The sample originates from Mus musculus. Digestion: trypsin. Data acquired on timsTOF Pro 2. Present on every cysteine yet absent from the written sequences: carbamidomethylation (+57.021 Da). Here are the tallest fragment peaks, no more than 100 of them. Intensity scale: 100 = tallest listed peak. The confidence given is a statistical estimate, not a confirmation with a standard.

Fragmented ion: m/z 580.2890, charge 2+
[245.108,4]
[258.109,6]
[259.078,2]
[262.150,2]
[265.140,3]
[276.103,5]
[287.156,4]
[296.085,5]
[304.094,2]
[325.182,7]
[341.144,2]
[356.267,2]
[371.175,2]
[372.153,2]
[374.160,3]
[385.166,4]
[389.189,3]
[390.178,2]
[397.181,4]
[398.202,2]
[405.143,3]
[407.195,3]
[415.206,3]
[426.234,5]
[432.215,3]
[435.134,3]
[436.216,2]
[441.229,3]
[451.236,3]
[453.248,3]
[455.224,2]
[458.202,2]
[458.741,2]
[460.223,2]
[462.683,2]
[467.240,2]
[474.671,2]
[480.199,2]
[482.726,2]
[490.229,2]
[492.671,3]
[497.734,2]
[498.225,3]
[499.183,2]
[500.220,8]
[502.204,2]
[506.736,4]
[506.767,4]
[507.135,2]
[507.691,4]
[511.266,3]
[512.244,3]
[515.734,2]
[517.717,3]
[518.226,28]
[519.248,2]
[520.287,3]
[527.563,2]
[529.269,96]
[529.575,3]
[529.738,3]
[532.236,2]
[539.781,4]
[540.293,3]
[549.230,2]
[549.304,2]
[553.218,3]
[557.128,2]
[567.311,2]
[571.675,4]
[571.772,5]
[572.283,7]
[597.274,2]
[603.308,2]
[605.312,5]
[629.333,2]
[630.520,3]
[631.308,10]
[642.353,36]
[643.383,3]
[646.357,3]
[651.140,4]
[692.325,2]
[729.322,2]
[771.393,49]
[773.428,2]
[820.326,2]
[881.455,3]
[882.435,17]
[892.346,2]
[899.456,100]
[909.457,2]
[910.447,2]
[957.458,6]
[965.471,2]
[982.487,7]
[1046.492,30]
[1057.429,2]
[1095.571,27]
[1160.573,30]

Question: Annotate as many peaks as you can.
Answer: 432.215 -> y3 +QER | 529.269 -> y4 +P | 265.140 -> y4^2 | 642.353 -> y5 +L | 771.393 -> y6 +E | 899.456 -> y7 +Q | 1046.492 -> y8 +M[Oxidation] | 389.189 -> b3 +LM[Oxidation]Q | 518.226 -> b4 +E | 631.308 -> b5 +L | 511.266 -> y4-H2O | 512.244 -> y4-NH3 | 881.455 -> y7-H2O | 882.435 -> y7-NH3 | 441.229 -> y7-H2O^2 | 982.487 -> y8-CH4SO | 371.175 -> b3-H2O | 372.153 -> b3-NH3 | 500.220 -> b4-H2O | 567.311 -> b5-CH4SO | 490.229 -> a4 | 571.772 -> p-NH3^2 | 258.109 -> internal QE | 405.143 -> internal M[Oxidation]QE

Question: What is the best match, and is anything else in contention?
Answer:
1) LM[Oxidation]QELPQER: 0.99

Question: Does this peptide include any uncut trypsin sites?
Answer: It has none.

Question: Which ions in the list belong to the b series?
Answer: b3, b4 and b5.

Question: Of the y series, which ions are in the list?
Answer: y3, y4, y5, y6, y7 and y8.

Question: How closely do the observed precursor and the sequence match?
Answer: The m/z calculates to 580.2924, so the error is -5.9 ppm.